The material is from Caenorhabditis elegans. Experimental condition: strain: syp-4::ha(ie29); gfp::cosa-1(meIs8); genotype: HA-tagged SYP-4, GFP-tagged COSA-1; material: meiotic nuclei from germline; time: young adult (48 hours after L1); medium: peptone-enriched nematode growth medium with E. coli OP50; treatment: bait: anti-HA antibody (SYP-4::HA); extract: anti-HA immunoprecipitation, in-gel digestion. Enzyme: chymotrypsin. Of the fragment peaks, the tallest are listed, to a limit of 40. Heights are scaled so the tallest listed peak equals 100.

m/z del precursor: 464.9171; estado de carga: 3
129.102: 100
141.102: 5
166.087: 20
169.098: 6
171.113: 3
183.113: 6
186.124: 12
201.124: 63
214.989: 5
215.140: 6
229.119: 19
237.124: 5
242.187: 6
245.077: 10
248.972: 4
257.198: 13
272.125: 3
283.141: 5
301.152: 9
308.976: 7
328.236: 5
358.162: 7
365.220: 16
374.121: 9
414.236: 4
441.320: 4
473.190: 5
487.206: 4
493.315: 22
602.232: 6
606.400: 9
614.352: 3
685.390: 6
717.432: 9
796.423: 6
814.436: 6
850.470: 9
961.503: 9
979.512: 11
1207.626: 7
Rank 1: GKDLEDEIKKAF
Confidence: 0.99
Molecular formula: C62H101N15O21; Theoretical neutral mass: 1391.7296 Da; Cleavages seen: 9 of 11; Protein's organism: Caenorhabditis elegans; Neutral mass: 1391.729 Da; Order not shown by the fragments: G1-K2, D6-E7
Fragment ions: y1 (166.087), b2-NH3 (169.098), y3++ (183.113), b2 (186.124), y2 (237.124), b3-H2O (283.141), b3 (301.152), internal-KKA (328.236), internal-DLE (358.162), y3 (365.220), internal-EDE (374.121), b4 (414.236), internal-IKKA (441.320), internal-DLED (473.190), internal-LEDE (487.206), y4 (493.315), y5 (606.400), y6-H2O (717.432), y7 (850.470), y8-H2O (961.503), y8 (979.512), y10 (1207.626)